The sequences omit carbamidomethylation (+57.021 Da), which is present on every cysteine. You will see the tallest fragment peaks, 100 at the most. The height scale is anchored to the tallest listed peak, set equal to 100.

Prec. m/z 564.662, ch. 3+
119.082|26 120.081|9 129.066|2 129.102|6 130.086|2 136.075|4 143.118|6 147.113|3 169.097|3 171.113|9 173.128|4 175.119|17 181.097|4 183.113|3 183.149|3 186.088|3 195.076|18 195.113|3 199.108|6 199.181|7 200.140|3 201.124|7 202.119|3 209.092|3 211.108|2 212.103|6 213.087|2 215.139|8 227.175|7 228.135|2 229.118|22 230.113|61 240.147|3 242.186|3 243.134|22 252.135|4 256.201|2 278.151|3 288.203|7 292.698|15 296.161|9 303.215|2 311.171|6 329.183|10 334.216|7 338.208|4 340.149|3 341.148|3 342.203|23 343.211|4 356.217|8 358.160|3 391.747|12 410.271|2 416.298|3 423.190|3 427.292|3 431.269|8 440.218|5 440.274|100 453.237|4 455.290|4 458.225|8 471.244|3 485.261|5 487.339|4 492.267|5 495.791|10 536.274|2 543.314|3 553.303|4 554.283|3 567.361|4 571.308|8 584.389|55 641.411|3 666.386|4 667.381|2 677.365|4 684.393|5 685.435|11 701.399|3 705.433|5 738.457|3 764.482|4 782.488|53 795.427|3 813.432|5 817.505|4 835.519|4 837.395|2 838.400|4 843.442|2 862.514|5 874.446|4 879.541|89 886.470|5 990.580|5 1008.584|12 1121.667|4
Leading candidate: TQVELLEPPTPALKR
Est. probability: 99%
Alternative assignments: none in contention
Modifications: none
Elemental formula: C76H130N20O23
Calculated mass: 1690.9618 Da
Intensity explained: 79%
Cleavages seen: 13 of 14
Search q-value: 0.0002
Measured neutral mass: 1690.964 Da
Ions assigned: 169.097 PA internal, 171.113 PT-CO internal, 175.119 y1+, 181.097 PT-H2O internal, 195.113 PP internal, 199.108 PT internal, 199.181 LL-CO internal, 200.140 y3-NH3++, 201.124 VE-CO internal, 202.119 a2+, 211.108 VE-H2O internal, 212.103 b2-H2O+, 213.087 b2-NH3+, 215.139 EL-CO internal, 227.175 LL internal, 228.135 QV internal, 229.118 VE internal, 230.113 b2+, 242.186 LK internal, 243.134 EL internal, 278.151 PPT-H2O internal, 292.698 y5++, 296.161 PPT internal, 303.215 y2+, 311.171 b3-H2O+, 329.183 b3+, 334.216 y6-H2O++, 338.208 ELL-H2O internal, 342.203 VEL internal, 356.217 ELL internal, 391.747 y7++, 416.298 y3+, 431.269 y8-H2O++, 440.218 b4-H2O+, 440.274 y8++, 455.290 VELL internal, 458.225 b4+, 485.261 ELLE internal, 487.339 y4+, 495.791 y9-H2O++, 543.314 a5+, 553.303 b5-H2O+, 554.283 b5-NH3+, 567.361 y5-NH3+, 571.308 b5+, 584.389 y5+, 666.386 b6-H2O+, 684.393 b6+, 685.435 y6+, 764.482 y7-H2O+, 782.488 y7+, 795.427 b7-H2O+, 813.432 b7+, 862.514 y8-NH3+, 879.541 y8+, 990.580 y9-H2O+, 1008.584 y9+, 1121.667 y10+

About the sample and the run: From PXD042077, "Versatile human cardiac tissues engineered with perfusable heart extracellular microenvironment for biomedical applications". The biological source of the sample is Sus scrofa domesticus. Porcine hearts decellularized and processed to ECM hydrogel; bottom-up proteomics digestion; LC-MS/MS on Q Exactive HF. Recorded for this sample: material: decellularized heart extracellular matrix hydrogel. Protease: trypsin. Acquired on Q Exactive HF with HCD.